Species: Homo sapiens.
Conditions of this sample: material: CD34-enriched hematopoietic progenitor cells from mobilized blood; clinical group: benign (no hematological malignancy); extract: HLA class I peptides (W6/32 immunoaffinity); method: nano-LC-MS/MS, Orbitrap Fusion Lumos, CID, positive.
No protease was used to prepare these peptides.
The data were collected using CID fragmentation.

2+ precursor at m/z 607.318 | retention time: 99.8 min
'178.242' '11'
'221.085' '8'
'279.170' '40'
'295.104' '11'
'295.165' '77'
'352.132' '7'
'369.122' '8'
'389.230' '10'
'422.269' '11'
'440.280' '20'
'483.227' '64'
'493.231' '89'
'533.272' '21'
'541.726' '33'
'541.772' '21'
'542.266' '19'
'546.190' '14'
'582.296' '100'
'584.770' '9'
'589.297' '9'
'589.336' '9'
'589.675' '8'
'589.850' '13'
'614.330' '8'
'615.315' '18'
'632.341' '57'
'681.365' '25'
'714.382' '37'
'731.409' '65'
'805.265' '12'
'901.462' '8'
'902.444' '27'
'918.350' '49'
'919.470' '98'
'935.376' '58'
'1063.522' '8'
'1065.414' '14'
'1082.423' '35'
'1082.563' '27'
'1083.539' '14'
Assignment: FTLGNVVGMYL
Certainty: 0.90
Modifications: none
Formula: C57H88N12O15S
Share of listed intensity explained: 52%
Bond coverage: 4 of 10
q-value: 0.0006
From protein: Short transmembrane mitochondrial protein 1 (STMP1, E0CX11)
Location: 8-18
Residues whose order the peaks leave open: F1-N5, G8-M9, Y10-L11
Interpreted peaks:
'178.242' '11' unassigned
'221.085' '8' unassigned
'279.170' '40' unassigned
'295.104' '11' unassigned
'295.165' '77' y2
'352.132' '7' int. GMY
'369.122' '8' unassigned
'389.230' '10' unassigned
'422.269' '11' unassigned
'440.280' '20' unassigned
'483.227' '64' y4
'493.231' '89' unassigned
'533.272' '21' b5
'541.726' '33' unassigned
'541.772' '21' unassigned
'542.266' '19' unassigned
'546.190' '14' unassigned
'582.296' '100' y5
'584.770' '9' unassigned
'589.297' '9' unassigned
'589.336' '9' unassigned
'589.675' '8' unassigned
'589.850' '13' unassigned
'614.330' '8' b6-18
'615.315' '18' b6-17
'632.341' '57' b6
'681.365' '25' y6
'714.382' '37' b7-17
'731.409' '65' b7
'805.265' '12' unassigned
'901.462' '8' b9-18
'902.444' '27' b9-17
'918.350' '49' unassigned
'919.470' '98' b9
'935.376' '58' unassigned
'1063.522' '8' unassigned
'1065.414' '14' unassigned
'1082.423' '35' unassigned
'1082.563' '27' unassigned
'1083.539' '14' unassigned